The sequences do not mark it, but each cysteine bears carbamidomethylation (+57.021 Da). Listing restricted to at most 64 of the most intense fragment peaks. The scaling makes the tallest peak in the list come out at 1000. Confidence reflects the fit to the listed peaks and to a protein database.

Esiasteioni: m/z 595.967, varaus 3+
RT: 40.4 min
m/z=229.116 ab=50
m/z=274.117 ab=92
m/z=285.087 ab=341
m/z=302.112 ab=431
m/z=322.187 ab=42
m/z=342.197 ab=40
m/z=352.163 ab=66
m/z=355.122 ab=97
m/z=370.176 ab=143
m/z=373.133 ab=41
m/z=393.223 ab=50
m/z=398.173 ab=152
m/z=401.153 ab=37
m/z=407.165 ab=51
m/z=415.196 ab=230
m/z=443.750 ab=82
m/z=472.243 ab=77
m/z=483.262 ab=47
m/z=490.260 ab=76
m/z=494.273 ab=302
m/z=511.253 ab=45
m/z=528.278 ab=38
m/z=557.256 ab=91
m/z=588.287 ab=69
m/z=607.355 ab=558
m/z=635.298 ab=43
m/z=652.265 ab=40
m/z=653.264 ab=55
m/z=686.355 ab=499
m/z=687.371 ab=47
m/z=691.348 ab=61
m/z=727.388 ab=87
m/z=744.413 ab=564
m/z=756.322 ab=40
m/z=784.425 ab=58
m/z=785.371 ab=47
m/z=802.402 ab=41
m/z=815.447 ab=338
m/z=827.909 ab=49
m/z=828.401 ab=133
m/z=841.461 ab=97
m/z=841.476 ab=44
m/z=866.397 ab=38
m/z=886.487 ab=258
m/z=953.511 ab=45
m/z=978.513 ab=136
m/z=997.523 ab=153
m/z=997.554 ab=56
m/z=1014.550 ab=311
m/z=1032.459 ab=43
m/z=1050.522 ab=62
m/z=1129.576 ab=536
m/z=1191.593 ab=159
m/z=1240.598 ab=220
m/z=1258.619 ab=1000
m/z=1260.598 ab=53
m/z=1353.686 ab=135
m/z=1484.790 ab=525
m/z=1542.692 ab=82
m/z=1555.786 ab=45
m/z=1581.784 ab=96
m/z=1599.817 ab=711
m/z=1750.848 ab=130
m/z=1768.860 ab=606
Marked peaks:
* 322.19 = y2 +FR
* 393.22 = y3 +A
* 494.27 = y4 +T
* 607.36 = y5 +L
* 744.41 = y6 +H
* 815.45 = y7 +A
* 886.49 = y8 +A
* 443.75 = y8²⁺
* 1014.55 = y9 +Q
* 1129.58 = y10 +D
* 1258.62 = y11 +E
* 686.36 = y12²⁺ +I
* 1484.79 = y13 +L
* 1599.82 = y14 +D
* 302.11 = b2 +WD
* 415.20 = b3 +L
* 528.28 = b4 +I
* 727.39 = y6-NH3
* 997.52 = y9-NH3
* 1240.60 = y11-H2O
* 1353.69 = y12-H2O
* 1581.78 = y14-H2O
* 274.12 = a2
* 229.12 = int DL
* 355.12 = int EDQ-H2O
* 373.13 = int EDQ
Rank 1: WDLIEDQAAHLTAFR
Confidence: firm, 99%
Chemical formula: C81H120N22O24
Theoretical neutral mass: 1784.8846 Da
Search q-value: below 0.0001
Observed mass: 1784.879 Da
Order not shown by the fragments: F14-R15

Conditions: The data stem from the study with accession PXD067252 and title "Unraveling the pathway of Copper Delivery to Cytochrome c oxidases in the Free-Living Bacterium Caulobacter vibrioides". The sample derives from Caulobacter vibrioides NA1000. Cleavage enzyme: trypsin. What were the spectra measured on? timsTOF Pro.